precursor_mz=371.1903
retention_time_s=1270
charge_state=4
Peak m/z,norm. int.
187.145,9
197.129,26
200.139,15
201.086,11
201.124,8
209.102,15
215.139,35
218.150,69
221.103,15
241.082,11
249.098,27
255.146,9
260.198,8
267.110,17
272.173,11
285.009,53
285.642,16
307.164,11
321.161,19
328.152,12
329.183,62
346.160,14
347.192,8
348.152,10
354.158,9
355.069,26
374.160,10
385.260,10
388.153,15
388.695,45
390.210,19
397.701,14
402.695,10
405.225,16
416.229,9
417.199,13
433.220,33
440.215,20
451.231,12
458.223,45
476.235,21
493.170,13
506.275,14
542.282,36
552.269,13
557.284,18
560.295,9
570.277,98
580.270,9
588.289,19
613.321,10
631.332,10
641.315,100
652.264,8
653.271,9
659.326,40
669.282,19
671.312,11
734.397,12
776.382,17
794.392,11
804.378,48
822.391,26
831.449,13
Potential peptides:
* EIAHHAYLAEEAK | 99%
Mods: none | Monoisotopic mass: 1480.7310 Da | Mass error: +0.7 ppm | Intensity explained: 56% | Cleavages seen: 7 of 12 | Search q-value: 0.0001 | Protein: PDZ domain-containing protein (LMXM_12_1120, E9AP12) | Precursor neutral mass: 1480.732 Da | Order taken from the database: E1-H4, L8-A9, A12-K13
Peak labels:
- b(6)-H2O, 641.32
- b(5)-H2O, 570.28
- y(2), 218.15
- y(3)-H2O, 329.18
- b(7)-H2O, 804.38
- y(4)-H2O, 458.22
- b(6), 659.33
- a(2), 215.14
- b(4)-H2O, 433.22
- b(7), 822.39
- y(4), 476.24
- b(5), 588.29
- b(6)-H2O++, 321.16
- b(5)-H2O++, 285.64
- y(2)-H2O, 200.14
- int AH, 209.10
- int AHH, 346.16
- int AHHA, 417.20
- b(4), 451.23
- int AE, 201.09
- a(7), 794.39
- a(6), 631.33
- b(7)-H2O++, 402.70
- a(5), 560.30
- y(3), 347.19
- y(2)-NH3, 201.12

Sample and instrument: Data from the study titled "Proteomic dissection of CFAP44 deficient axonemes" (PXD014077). The sample was prepared from Leishmania mexicana MHOM/GT/2001/U1103. The sample: strain: MHOM/GT/2001/U1103 Cas9 T7; material: flagellar skeletons (axonemes) of promastigotes; genotype: parental (Cas9 T7); extract: detergent- and salt-insoluble flagellar skeleton fraction. Proteolytic enzyme: trypsin. The spectra come from Q Exactive, and fragmentation was by HCD.